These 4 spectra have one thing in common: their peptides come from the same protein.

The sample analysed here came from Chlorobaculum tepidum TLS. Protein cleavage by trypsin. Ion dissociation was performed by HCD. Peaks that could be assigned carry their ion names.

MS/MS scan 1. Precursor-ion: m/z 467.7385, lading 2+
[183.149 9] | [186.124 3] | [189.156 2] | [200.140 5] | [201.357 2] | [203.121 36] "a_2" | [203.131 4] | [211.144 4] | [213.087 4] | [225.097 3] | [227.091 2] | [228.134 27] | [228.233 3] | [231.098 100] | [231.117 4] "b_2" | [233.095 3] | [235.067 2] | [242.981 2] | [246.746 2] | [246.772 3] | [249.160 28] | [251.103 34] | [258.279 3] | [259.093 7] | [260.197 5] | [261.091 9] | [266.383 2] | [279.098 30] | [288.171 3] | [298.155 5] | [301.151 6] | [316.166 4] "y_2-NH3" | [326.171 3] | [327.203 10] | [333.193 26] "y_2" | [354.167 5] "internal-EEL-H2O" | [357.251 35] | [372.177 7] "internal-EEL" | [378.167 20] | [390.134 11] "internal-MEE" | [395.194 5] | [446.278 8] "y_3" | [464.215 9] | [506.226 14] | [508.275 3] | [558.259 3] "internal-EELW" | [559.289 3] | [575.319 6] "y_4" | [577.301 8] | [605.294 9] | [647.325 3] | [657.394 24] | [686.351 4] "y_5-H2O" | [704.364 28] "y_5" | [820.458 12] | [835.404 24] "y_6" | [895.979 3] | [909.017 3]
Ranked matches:
#1 VMEELWK [0.99]

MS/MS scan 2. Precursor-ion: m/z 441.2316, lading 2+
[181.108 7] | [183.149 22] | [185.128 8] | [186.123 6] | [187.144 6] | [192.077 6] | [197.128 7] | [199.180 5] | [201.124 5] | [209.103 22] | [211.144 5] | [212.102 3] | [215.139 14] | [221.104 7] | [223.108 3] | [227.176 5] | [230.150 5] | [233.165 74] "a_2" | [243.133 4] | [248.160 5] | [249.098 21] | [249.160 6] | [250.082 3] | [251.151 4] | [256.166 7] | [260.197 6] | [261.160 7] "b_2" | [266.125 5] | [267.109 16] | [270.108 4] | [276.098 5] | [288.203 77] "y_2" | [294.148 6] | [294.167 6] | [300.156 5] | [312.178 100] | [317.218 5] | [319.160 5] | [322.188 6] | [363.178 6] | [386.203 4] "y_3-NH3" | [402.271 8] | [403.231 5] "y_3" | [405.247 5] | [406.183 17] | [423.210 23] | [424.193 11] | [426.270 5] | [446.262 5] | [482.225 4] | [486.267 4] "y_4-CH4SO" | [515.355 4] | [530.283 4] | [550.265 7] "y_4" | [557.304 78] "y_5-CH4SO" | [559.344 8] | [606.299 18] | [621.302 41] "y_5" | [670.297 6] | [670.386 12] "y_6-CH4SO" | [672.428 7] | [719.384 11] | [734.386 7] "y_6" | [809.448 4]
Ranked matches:
#1 FIAM(ox)DIR [0.99]
Probable second peptide in the scan: AHILEGLK, charge 2, m/z 440.77; its peaks: b_2 209.103 | y_2 260.197 | y_3 317.218 | b_3 322.188 | y_4 446.262 | y_5 559.344 | y_6 672.428

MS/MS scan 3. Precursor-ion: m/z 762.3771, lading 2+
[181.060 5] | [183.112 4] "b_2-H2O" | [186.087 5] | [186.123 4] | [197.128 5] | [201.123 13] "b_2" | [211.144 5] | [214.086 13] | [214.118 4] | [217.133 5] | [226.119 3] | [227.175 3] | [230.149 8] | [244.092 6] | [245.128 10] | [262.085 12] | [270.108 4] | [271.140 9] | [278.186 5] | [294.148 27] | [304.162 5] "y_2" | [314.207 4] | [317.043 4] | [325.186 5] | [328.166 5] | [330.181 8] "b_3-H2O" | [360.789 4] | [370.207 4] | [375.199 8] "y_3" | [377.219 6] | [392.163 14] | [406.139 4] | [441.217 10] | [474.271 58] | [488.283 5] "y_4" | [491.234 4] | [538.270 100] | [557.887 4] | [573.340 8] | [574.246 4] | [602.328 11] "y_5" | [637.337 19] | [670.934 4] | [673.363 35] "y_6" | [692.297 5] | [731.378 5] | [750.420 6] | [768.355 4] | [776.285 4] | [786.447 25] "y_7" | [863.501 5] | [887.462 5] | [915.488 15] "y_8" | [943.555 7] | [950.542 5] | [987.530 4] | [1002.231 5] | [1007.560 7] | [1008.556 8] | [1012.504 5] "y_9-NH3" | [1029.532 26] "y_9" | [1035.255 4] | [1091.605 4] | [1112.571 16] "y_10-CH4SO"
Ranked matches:
#1 ISFM(ox)NEIANIAER [0.99]
Probable second peptide in the scan: VGVNM(ox)GSLIVPFM(ox)K, charge 2, m/z 762.40; its peaks: y_2 294.148 | b_4 370.207 | y_3 441.217 | y_4 538.270 | y_5 637.337 | y_6 750.420 | y_7 863.501 | b_9 887.462 | y_8 950.542 | y_9 1007.560

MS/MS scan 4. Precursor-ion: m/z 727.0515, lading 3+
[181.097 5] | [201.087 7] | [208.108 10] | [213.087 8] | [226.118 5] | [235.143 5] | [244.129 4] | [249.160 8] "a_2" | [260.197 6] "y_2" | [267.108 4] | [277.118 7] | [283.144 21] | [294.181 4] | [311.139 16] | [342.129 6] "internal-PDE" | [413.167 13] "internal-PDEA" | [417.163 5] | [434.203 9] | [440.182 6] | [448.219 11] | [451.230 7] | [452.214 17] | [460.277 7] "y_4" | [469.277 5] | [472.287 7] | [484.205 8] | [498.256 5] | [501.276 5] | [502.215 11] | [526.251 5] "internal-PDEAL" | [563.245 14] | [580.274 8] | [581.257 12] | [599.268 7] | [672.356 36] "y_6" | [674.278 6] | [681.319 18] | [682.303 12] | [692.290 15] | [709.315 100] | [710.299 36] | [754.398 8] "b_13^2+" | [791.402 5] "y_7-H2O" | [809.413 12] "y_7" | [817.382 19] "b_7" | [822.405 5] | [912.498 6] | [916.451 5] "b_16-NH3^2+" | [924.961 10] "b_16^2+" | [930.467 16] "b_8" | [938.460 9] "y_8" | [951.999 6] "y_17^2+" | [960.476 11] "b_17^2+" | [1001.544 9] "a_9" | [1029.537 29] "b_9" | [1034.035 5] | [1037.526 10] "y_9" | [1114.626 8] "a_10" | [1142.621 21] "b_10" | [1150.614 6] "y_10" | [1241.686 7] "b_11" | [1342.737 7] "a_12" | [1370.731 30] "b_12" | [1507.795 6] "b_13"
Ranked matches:
#1 IYGDRPDLVLVEHPDEALK [0.99]

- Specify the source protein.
  UDP-glucose 6-dehydrogenase (CT1177, Q8KD77).

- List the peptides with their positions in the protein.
  FIAMDIR (198-204), ISFMNEIANIAER (221-233), VMEELWK (341-347), IYGDRPDLVLVEHPDEALK (366-384).

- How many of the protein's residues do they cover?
  Coverage: 46 of 445 residues, 10%.